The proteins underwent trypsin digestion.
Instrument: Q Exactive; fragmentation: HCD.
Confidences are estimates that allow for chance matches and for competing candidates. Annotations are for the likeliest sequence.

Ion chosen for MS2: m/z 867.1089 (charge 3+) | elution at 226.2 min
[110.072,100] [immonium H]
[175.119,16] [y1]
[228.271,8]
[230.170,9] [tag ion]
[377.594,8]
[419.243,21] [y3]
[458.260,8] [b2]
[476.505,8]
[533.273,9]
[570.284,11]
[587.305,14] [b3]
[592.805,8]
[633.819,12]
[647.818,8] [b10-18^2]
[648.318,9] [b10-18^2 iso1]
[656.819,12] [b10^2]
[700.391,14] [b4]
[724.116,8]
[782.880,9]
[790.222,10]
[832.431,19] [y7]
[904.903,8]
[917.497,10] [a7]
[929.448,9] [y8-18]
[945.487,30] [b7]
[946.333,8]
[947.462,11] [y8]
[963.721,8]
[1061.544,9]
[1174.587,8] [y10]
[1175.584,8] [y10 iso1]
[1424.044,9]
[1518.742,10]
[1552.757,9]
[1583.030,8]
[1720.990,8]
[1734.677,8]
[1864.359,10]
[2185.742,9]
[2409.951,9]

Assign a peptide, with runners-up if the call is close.
1. (+229.16)-PMEISGTHTEINLDNAIDMIR (high)

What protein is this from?
NAD(P) transhydrogenase, mitochondrial (NNT, A0A5F9CG18), residues 902 to 922.